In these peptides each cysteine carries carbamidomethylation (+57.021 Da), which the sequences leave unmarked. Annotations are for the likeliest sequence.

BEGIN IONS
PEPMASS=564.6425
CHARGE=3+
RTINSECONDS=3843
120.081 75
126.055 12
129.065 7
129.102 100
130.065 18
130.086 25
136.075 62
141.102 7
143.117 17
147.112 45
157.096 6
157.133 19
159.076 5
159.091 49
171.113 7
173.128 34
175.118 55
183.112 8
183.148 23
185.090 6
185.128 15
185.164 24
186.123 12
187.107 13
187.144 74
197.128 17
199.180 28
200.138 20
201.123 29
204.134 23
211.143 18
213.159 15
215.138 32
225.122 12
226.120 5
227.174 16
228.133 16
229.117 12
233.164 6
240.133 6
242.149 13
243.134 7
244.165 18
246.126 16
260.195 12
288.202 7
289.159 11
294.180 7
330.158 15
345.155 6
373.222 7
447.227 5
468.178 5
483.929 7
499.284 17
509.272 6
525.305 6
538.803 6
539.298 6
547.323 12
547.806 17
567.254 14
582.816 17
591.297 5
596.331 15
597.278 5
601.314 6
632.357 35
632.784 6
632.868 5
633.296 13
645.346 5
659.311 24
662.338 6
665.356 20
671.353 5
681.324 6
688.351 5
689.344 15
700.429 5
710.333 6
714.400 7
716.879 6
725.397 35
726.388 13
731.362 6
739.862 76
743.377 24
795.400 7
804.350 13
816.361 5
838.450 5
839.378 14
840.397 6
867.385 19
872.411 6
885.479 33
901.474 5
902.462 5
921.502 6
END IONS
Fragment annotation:
- y1+, 147.11
- y2+, 204.13
- y8+, 921.50
- y9++, 525.31
- y10++, 582.82
- y11++, 632.36
- y12++, 725.40
- y12+++, 483.93
- b2+, 243.13
- b11++, 688.35
- y1-H2O+, 129.10
- y1-NH3+, 130.09
- y2-H2O+, 186.12
- y2-NH3+, 187.11
- y12-NH3++, 716.88
- b2-H2O+, 225.12
- a2+, 215.14
- immonium Y, 136.08
- immonium W, 159.09
Candidate peptides:
  [+42.0106]-SLWVDKYRPTSLGK [very strong, 99%]
Elemental formula: C78H122N20O22
Precursor error: +0.8 ppm
Share of listed intensity explained: 29%
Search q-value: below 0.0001
Observed mass: 1690.906 Da

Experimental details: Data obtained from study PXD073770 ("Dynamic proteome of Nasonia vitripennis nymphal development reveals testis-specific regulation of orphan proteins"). The sample material stems from Nasonia vitripennis. Digested with trypsin. Measurements were performed with Q Exactive HF as the instrument.